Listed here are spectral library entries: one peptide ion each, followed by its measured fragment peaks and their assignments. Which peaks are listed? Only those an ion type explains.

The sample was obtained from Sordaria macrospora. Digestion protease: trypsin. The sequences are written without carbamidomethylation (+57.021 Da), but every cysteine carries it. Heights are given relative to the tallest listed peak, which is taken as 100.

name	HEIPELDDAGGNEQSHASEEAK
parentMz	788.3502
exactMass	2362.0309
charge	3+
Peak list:
199.108	4 "int(PE-CO)";
218.150	24 "y2";
227.102	16 "int(PE)";
239.114	17 "a2";
249.098	15 "b2-H2O";
267.109	100 "b2";
329.181	5 "y3-H2O";
340.186	8 "int(EIP)";
347.191	4 "y3";
362.182	87 "b3-H2O";
380.192	73 "b3";
455.214	13 "int(PELD)";
476.235	3 "y4";
563.266	20 "y5";
570.238	16 "int(PELDD)";
606.291	11 "b5";
634.306	21 "y6";
672.294	3 "y13^2";
719.369	7 "b6";
771.358	23 "y7";
834.398	3 "b7";
858.391	26 "y8";
949.430	11 "b8";
968.446	2 "y9-H2O";
969.418	3 "y9-NH3";
983.430	3 "y19-H2O^2";
983.914	3 "y19-NH3^2";
986.448	8 "y9";
992.427	12 "y19^2";
1115.485	6 "y10";
1229.531	3 "y11";
1230.544	4 "b12-H2O";
1248.529	3 "b12";
1286.555	7 "y12";
1343.578	18 "y13";
1414.598	13 "y14";
1529.635	3 "y15";
1966.819	17 "y19-NH3"
Assignment confidence: firm

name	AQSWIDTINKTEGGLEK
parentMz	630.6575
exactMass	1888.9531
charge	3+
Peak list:
130.086	10 "y1-NH3";
147.113	20 "y1";
159.091	21 "imm W";
183.076	74 "b2-NH3";
200.103	78 "b2";
243.147	8 "int(NK)";
246.124	37 "int(SW-CO)";
258.146	17 "y2-H2O";
274.118	89 "int(SW)";
276.155	15 "y2";
287.136	15 "b3";
312.154	11 "int(IDT-H2O)";
330.166	10 "int(IDT)";
488.263	9 "y9^2";
503.282	27 "y5";
595.326	27 "y11^2";
652.838	41 "y12^2";
700.371	14 "y13-H2O^2";
709.379	56 "y13^2";
715.358	11 "y7-H2O";
733.373	58 "y7";
802.418	29 "y14^2";
836.929	16 "y15-H2O^2";
843.459	18 "y8-H2O";
845.935	100 "y15^2";
901.451	22 "y16-NH3^2";
975.509	82 "y9";
1088.597	30 "y10";
1189.643	32 "y11";
1287.631	8 "y12-NH3";
1304.663	81 "y12";
1417.750	40 "y13"
Assignment confidence: firm

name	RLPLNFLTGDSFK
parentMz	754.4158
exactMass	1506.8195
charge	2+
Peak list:
120.081	63 "imm F";
129.102	59 "y1-H2O";
130.086	34 "y1-NH3";
147.113	60 "y1";
159.077	6 "int(TG)";
183.149	15 "int(LP-CO)";
200.139	18 "int(LN-CO)";
211.145	16 "int(LP)";
228.135	13 "int(LN)";
270.192	16 "b2";
274.103	10 "int(TGD)";
294.182	40 "y2";
381.214	53 "y3";
553.255	19 "y5";
594.364	17 "b5";
654.313	25 "y6";
713.451	6 "a6";
741.443	28 "b6";
745.903	9 "parent-NH3^2";
767.392	11 "y7";
826.532	14 "a7";
854.524	48 "b7";
914.465	12 "y8";
955.569	15 "b8";
1110.588	6 "b10-NH3";
1127.622	100 "b10";
1186.658	8 "a11";
1196.651	23 "b11-H2O";
1214.647	52 "b11";
1238.635	21 "y11";
1333.729	45 "y12-H2O";
1361.724	40 "b12"
Assignment confidence: firm

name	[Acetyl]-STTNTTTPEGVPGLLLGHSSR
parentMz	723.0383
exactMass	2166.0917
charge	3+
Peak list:
157.097	1 "int(GV)";
199.108	2 "int(TP)";
213.088	5 "b2-H2O";
216.098	4 "int(TN)";
227.103	5 "int(PE)";
268.130	2 "int(EGV-H2O)";
268.165	3 "int(PGL)";
284.124	9 "int(PEG)";
286.139	2 "int(EGV)";
299.135	2 "int(TTN-H2O)";
314.134	9 "b3-H2O";
317.145	2 "int(TTN)";
332.146	1 "b3";
349.182	2 "y3";
381.249	2 "int(PGLL)";
383.194	10 "int(PEGV)";
428.175	2 "b4-H2O";
486.235	3 "y4";
529.222	3 "b5-H2O";
543.263	11 "y5";
547.234	5 "b5";
630.268	2 "b6-H2O";
656.349	9 "y6";
731.313	3 "b7-H2O";
769.432	7 "y7";
939.530	5 "y9";
1036.591	100 "y10";
1192.679	6 "y12";
1418.768	16 "y14"
Assignment confidence: firm

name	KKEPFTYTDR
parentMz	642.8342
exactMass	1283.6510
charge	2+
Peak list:
101.108	3 "a1";
120.080	1 "imm F";
175.119	13 "y1";
239.187	1 "b2-H2O";
240.134	6 "int(KE-H2O)";
240.171	3 "b2-NH3";
257.197	7 "b2";
258.146	2 "int(KE)";
368.229	11 "b3-H2O";
369.214	4 "b3-NH3";
386.240	14 "b3";
391.195	3 "y3";
450.218	4 "y7^2";
554.259	4 "y4";
578.786	11 "y9^2";
633.828	6 "parent-H2O^2";
634.318	5 "parent-NH3^2";
655.309	5 "y5";
802.371	5 "y6";
881.411	2 "y7-H2O";
899.424	100 "y7";
1010.461	11 "y8-H2O";
1028.469	52 "y8";
1110.548	4 "b9";
1156.566	12 "y9"
Assignment confidence: firm

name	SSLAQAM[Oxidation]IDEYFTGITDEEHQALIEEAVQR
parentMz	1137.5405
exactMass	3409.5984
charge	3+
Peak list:
270.145	43 "b3-H2O";
288.155	24 "b3";
303.177	10 "y2";
313.186	5 "int(LAQ)";
359.194	29 "b4";
469.239	7 "b5-H2O";
473.282	8 "y4";
487.250	7 "b5";
602.321	15 "y5";
731.365	33 "y6";
844.445	11 "y7";
884.419	9 "y15^2";
957.527	30 "y8";
1020.005	8 "y18^2";
1028.564	27 "y9";
1156.623	33 "y10";
1231.094	8 "y21-NH3^2";
1293.681	13 "y11";
1297.106	3 "y22^2";
1353.633	13 "y23^2";
1427.149	8 "y24^2";
1427.652	24 "y24^2 M+1";
1518.221	9 "y26-NH3^2";
1551.758	10 "y13";
1666.768	7 "y14";
1767.823	22 "y15";
1937.938	27 "y17";
2038.984	9 "y18";
2349.135	41 "y20";
2478.150	44 "y21";
2593.195	100 "y22"
Assignment confidence: firm